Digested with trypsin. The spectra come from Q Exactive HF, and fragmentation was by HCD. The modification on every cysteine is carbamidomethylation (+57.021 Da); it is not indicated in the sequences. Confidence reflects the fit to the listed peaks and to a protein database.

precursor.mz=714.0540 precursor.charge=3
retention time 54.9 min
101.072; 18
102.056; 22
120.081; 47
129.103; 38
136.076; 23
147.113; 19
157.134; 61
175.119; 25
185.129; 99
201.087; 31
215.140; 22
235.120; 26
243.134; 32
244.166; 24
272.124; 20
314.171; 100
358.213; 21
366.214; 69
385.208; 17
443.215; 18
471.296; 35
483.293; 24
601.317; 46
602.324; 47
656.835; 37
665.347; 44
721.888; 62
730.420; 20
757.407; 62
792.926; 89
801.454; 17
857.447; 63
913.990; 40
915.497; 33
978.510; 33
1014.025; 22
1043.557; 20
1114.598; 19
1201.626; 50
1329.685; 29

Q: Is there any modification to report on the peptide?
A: Modifications to report: none.

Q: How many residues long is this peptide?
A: Residue count: 20.

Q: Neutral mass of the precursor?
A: 2139.140 Da, obtained as 3 × (m/z − 1.00728).

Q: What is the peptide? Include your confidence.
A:
  IAELEAALQSAQNAKGELQR [confident, 99%]

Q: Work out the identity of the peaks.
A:
* 314.171 = b3
* 185.129 = b2
* 792.926 = y15++
* 857.447 = y16++
* 721.888 = y13++
* 757.407 = y14++
* 157.134 = a2
* 1201.626 = y11
* 602.324 = y5
* 601.317 = y11++
* 665.347 = y12++
* 913.990 = y17++
* 656.835 = y12-NH3++
* 915.497 = y8
* 978.510 = y18++
* 243.134 = int. EL
* 201.087 = int. AE
* 1329.685 = y12
* 175.119 = y1
* 215.140 = int. EL-CO
* 1014.025 = y19++
* 102.056 = Imm-E
* 272.124 = int. EAA
* 730.420 = y6
* 1043.557 = y9
* 1114.598 = y10
* 101.072 = Imm-Q
* 443.215 = int. AELE
* 385.208 = int. LEAA
* 801.454 = y7

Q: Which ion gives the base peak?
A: Peak m/z 314.171 -> b3: the first 3 residues (IAE), charge 1+.

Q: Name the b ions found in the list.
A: b2 and b3.

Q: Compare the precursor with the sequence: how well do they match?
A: m/z calculated: 714.0501. Resulting error: +5.5 ppm.